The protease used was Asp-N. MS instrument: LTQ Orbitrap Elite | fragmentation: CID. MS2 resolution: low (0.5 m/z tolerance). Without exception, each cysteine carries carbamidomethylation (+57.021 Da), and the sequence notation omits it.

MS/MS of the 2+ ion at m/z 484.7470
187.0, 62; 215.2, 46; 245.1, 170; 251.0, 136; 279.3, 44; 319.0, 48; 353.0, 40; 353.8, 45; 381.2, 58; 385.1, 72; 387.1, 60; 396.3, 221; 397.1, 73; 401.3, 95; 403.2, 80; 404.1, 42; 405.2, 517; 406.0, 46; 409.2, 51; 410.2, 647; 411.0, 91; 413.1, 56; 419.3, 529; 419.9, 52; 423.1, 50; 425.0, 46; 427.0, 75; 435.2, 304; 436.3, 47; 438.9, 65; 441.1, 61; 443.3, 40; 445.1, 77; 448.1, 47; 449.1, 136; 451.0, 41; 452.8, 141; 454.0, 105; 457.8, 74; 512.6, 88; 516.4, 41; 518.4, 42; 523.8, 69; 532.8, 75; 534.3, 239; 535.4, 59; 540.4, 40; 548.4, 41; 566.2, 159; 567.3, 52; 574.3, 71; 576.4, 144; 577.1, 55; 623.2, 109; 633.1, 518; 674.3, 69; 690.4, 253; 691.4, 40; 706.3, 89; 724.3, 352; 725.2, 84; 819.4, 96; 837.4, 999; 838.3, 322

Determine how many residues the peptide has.
The peptide is 8 residues long.

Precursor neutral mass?
Take the m/z, subtract 1.00728, multiply what remains by 2, and you get 967.479 Da.

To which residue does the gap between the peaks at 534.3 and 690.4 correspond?
The spacing of 156.1 matches arginine (R), whose residue mass is 156.1.

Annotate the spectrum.
- 245.1: y2 +LL
- 403.2: y4 +GT
- 534.3: y5 +M
- 690.4: y6 +R
- 435.2: b3 +DYR
- 566.2: b4 +M
- 623.2: b5 +G
- 724.3: b6 +T
- 837.4: b7 +L
- 419.3: b7++
- 706.3: b6-H2O
- 819.4: b7-H2O
- 251.0: a2
- 436.3: b3 M+1
- 535.4: y5 M+1
- 567.3: b4 M+1
- 691.4: y6 M+1
- 725.2: b6 M+1
- 838.3: b7 M+1

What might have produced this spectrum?
DYRMGTLL
Assignment confidence: 99%
Not ruled out: none